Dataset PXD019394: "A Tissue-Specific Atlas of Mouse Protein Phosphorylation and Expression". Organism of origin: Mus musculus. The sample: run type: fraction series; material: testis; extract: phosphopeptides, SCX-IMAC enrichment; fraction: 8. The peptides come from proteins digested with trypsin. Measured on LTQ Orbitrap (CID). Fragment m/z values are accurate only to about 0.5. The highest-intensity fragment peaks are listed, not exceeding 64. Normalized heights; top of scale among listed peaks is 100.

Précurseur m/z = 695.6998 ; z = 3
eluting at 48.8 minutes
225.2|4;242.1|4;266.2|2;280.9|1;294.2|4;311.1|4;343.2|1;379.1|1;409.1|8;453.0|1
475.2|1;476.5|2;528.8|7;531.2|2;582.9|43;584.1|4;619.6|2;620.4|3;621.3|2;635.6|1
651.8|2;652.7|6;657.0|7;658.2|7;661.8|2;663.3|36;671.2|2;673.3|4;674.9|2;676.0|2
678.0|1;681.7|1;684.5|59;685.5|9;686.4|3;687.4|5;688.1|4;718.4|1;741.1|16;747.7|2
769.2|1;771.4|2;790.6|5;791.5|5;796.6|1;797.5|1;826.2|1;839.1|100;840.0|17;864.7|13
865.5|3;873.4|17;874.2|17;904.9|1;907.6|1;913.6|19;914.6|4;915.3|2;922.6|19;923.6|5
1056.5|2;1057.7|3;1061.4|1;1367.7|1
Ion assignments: y9 1056.5, y9(2+) 528.8, y12(2+) +PVD 684.5, y13(2+) +L 741.1, y15(2+) +PV 839.1, y16(2+) +S[+79.9663] 922.6, y17(3+) +Q 658.2, b2 +LQ 242.1, b3 +S[+79.9663] 409.1, y16-H3PO4(2+) 873.4, y16-H2O(2+) 913.6, y16-H3PO4(3+) 582.9, b2-NH3 225.2, b3-H3PO4 311.1, b6-H3PO4 620.4, precursor-H3PO4(3+) 663.3
Candidates:
1. LQS[+79.9663]PVLPVDSANVPVKWR - 0.99
PTMs: phosphorylation on S3 | Theoretical neutral mass: 2084.0820 Da | Precursor error: -2.1 ppm | Backbone bonds with an ion: 6 of 17 | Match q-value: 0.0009 | Protein match: Acrosomal protein KIAA1210 (Kiaa1210, E9Q0C6) | Residues: 1374-1391 | Taxon: Mus musculus | Precursor neutral mass: 2084.078 Da | Residues the ladder does not order: P4-V5, P7-D9, S10-R18